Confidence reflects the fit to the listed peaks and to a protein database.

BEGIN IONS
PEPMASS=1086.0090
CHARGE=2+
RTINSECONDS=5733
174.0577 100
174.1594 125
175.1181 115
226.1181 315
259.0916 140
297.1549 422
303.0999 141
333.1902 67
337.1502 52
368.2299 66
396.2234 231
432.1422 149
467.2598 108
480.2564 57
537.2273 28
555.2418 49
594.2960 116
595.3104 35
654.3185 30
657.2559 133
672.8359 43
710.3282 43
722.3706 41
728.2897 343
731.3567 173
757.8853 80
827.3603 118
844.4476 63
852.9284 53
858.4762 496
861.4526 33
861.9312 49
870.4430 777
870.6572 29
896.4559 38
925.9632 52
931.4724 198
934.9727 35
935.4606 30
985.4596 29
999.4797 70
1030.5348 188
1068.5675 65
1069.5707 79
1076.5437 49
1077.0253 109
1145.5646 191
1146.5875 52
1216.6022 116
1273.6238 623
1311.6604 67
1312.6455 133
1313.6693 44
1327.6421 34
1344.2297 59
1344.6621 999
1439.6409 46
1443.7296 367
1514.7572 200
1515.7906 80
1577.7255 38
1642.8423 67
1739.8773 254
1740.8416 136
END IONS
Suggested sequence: [+42.0106]-MEEPQAVAGADVSLHNFSAR
Confidence in the match: 99%
Also possible: none found
Calculated mass: 2170.0113 Da | Share of listed intensity explained: 78% | Protein match: Proteasome (prosome, macropain) assembly chaperone 4 (Psmg4, G3GZ09) | Residues: 1-20 | Measured neutral mass: 2170.003 Da | Order not shown by the fragments: S18-A19
Marked peaks: 174.0577 [b1], 175.1181 [y1], 226.1181 [int. PQ], 259.0916 [int. EE], 297.1549 [int. PQA], 303.0999 [b2], 333.1902 [y3], 396.2234 [int. PQAV], 432.1422 [b3], 467.2598 [int. PQAVA], 480.2564 [y4], 594.2960 [y5], 657.2559 [b5], 672.8359 [y13++], 722.3706 [y14++], 728.2897 [b6], 731.3567 [y6], 757.8853 [y15++], 827.3603 [b7], 844.4476 [y7], 861.9312 [y17-NH3++], 870.4430 [y17++], 925.9632 [y18-H2O++], 931.4724 [y8], 934.9727 [y18++], 999.4797 [y19++], 1030.5348 [y9], 1145.5646 [y10], 1216.6022 [y11], 1273.6238 [y12], 1327.6421 [y13-NH3], 1344.6621 [y13], 1443.7296 [y14], 1514.7572 [y15], 1577.7255 [b15], 1642.8423 [y16], 1739.8773 [y17]

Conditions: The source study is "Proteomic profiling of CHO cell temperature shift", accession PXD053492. Biological source: Cricetulus griseus. Conditions of this sample: strain: CHO-K1 (monoclonal antibody producing); material: cells; medium: SFM-II; treatment: temperature shift to 31 °C. Enzyme: trypsin. Fragmentation was carried out by HCD, with Orbitrap Eclipse as the instrument.